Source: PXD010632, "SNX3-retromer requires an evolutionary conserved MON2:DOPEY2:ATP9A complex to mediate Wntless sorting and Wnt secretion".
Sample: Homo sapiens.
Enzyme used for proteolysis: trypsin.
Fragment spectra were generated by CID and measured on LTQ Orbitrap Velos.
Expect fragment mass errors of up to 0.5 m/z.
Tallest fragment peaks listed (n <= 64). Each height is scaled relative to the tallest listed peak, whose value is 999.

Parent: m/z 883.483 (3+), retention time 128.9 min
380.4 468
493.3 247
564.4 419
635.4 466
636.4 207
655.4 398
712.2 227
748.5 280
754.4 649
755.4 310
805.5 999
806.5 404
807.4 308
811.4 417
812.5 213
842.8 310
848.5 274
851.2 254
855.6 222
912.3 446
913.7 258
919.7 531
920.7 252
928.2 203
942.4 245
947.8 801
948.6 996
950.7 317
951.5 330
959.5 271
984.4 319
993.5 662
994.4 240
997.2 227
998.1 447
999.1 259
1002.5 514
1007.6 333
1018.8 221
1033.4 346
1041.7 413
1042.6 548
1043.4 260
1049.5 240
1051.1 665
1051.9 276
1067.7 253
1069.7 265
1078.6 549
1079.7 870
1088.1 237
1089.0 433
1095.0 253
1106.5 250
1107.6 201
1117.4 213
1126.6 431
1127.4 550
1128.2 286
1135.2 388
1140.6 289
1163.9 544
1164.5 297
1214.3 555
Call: AAEAVAAAVGTGATTAAVM[+15.9949]AAAGIAAIGPAK[+8.0142] (high)
PTMs: oxidation on M19 and a heavy SILAC label on K31; Elemental formula: C107[13C]6H194N30[15N]2O38S; Share of listed intensity explained: 27%; Cleavages seen: 9 of 30; Protein's organism: Homo sapiens; Precursor neutral mass: 2647.427 Da; Order not shown by the fragments: A1-A7, V9-G10, T11-G23, P29-K31
Assigned peaks: {"y5": 493.3, "y6": 564.4, "y7": 635.4, "y7+i": 636.4, "b8": 655.4, "y8": 748.5, "b9 or y17(2+)": 754.4, "b10": 811.4, "b10+i": 812.5, "b22-H2O(2+)": 913.7, "y21(2+)": 919.7, "b24(2+)": 1007.6, "y24(2+)": 1033.4, "b26-H2O(2+)": 1069.7, "b26(2+)": 1078.6, "b27(2+)": 1135.2, "b28(2+)": 1163.9}